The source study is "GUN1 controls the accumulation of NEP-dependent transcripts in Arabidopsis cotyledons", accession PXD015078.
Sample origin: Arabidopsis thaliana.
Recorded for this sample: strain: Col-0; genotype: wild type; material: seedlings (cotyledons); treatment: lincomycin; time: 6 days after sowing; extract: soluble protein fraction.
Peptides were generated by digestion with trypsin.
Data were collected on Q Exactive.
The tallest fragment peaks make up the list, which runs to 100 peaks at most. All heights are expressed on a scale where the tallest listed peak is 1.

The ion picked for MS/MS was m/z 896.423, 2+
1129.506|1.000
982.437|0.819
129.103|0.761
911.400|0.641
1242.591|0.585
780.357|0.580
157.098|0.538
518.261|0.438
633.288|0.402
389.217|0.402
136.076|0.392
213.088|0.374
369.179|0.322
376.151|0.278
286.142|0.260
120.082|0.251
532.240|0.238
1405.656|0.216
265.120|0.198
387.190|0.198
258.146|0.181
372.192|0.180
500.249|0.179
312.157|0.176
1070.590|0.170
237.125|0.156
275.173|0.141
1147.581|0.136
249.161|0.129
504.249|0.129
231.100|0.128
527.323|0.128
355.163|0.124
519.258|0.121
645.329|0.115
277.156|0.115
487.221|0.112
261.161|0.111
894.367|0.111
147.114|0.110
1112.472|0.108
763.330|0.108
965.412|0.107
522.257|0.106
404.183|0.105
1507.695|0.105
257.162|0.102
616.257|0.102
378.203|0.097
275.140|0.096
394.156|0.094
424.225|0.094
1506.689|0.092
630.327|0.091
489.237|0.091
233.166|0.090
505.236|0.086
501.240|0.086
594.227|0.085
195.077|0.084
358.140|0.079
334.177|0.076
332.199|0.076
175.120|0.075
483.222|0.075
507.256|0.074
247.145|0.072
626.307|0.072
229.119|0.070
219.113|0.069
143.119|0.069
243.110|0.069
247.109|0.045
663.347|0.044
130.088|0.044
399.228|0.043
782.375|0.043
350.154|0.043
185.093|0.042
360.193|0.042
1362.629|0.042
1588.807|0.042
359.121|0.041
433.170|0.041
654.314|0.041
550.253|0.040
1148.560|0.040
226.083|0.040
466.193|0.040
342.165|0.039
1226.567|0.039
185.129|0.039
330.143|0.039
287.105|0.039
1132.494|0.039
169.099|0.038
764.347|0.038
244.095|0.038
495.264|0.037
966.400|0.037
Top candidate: GVETYLFAMFDENQK, 99%
Modified residues: none | Monoisotopic mass: 1790.8185 Da | Explained intensity: 76% | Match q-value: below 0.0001 | Order not fixed by the main ion series: G1-V2
Ion assignments: 147.114 is y1, 275.173 is y2, 389.217 is y3, 518.261 is y4, 633.288 is y5, 780.357 is y6, 911.400 is y7, 982.437 is y8, 1129.506 is y9, 1242.591 is y10, 1405.656 is y11, 157.098 is b2, 286.142 is b3, 387.190 is b4, 550.253 is b5, 130.088 is y1-17, 257.162 is y2-18, 372.192 is y3-17, 500.249 is y4-18, 616.257 is y5-17, 763.330 is y6-17, 894.367 is y7-17, 965.412 is y8-17, 1112.472 is y9-17, 369.179 is b4-18, 532.240 is b5-18, 645.329 is b6-18, 129.103 is a2, 258.146 is a3, 522.257 is a5, 213.088 is int(ET-18), 219.113 is int(FA), 226.083 is int(EN-18), 229.119 is int(VE), 231.100 is int(ET), 233.166 is int(LF-28), 237.125 is int(TY-28), 243.110 is int(NQ), 244.095 is int(EN), 247.109 is int(TY-18), 249.161 is int(YL-28), 261.161 is int(LF), 265.120 is int(TY), 277.156 is int(YL), 332.199 is int(LFA), 350.154 is int(FAM), 359.121 is int(DEN), 360.193 is int(TYL-18), 378.203 is int(TYL), 424.225 is int(YLF), 495.264 is int(YLFA), 120.082 is F immonium, 136.076 is Y immonium